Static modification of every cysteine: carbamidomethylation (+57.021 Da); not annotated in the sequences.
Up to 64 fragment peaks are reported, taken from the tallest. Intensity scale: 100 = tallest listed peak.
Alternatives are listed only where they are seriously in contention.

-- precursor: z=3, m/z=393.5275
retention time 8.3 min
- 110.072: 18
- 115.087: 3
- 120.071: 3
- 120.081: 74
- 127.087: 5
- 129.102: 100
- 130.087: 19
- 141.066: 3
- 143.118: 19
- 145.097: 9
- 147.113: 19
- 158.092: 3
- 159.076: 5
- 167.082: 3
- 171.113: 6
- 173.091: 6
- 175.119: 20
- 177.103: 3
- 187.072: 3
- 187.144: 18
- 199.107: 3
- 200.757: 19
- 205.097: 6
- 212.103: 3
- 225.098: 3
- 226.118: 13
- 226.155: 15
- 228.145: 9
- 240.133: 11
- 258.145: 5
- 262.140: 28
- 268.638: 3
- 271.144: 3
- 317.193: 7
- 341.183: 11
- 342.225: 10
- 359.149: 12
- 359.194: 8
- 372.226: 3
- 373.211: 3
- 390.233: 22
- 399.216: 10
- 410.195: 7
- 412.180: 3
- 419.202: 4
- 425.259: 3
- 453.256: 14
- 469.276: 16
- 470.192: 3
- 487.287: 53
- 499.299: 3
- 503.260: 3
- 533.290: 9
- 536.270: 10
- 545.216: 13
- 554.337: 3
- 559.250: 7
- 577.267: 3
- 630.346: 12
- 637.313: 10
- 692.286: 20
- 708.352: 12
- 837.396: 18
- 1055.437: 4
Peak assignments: 147.113 [y_1]; 262.140 [y_2]; 390.233 [y_3]; 487.287 [y_4]; 205.097 [b_2]; 577.267 [b_5]; 692.286 [b_6]; 129.102 [y_1-H2O]; 130.087 [y_1-NH3]; 372.226 [y_3-H2O]; 373.211 [y_3-NH3]; 469.276 [y_4-H2O]; 559.250 [b_5-H2O]; 177.103 [a_2]; 341.183 [internal DPK]; 120.081 [F immonium]
Candidate sequences:
- FGEKDDPKDK: 99%
Mods: none; Formula: C51H79N13O19; Calculated mass: 1177.5615 Da; Intensity explained: 50%; Bond coverage: 6 of 9; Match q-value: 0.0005; Protein: ATP synthase subunit d, mitochondrial (LOC410557, A0A7M7GTN2); Protein positions: 162-171; Observed mass: 1177.561 Da

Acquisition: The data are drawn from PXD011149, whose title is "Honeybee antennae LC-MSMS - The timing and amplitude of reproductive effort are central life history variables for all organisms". The analysed material came from Apis mellifera. Nurse bee antennae homogenized in liquid nitrogen, urea/thiourea/CHAPS lysis, trypsin digestion, high pH reversed-phase fractionation into 7 fractions; nano-LC-MS/MS on Q Exactive HF with EASY-nLC 1200; label-free quantification in PEAKS. Proteins were proteolysed with trypsin.